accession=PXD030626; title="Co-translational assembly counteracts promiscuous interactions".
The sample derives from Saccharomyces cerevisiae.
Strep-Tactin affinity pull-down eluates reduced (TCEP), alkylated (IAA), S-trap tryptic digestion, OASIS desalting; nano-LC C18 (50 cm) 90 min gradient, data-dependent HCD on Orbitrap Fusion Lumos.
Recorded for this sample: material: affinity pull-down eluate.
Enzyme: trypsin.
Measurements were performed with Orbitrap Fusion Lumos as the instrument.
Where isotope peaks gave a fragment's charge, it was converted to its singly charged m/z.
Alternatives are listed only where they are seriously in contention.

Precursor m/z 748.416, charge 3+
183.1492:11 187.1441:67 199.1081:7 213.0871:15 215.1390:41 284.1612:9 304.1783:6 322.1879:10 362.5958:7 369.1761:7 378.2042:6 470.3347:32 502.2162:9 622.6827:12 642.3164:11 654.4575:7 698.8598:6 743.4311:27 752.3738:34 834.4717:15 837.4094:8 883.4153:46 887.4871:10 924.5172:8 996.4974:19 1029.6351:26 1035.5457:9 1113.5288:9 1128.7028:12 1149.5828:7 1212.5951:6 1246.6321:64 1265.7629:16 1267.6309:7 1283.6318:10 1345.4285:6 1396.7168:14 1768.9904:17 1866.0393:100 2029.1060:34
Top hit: TLYPTSTDVHVFEVALPLIK (confident, 99%)
Theoretical neutral mass: 2242.2249 Da | Matched intensity: 53% | Bonds covered: 10 of 19 | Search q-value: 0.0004 | Protein match: tRNA-aminoacylation cofactor ARC1 (ARC1, P46672) | Residues: 60-79 | Species: Saccharomyces cerevisiae | Residues whose order the peaks leave open: T1-L2, S6-V9, F12-V14, A15-L16, L18-K20
Peak annotations: y3^2+ (187.14) | internal PT (199.11) | b2 (215.14) | b3 (378.20) | y4 (470.33) | internal PTSTD (502.22) | y17^3+ (622.68) | y6 (654.46) | y15^2+ (834.47) | y17-H2O^2+ (924.52) | y9 (1029.64) | y10 (1128.70) | y11 (1265.76) | y16 (1768.99) | y17 (1866.04) | y18 (2029.11)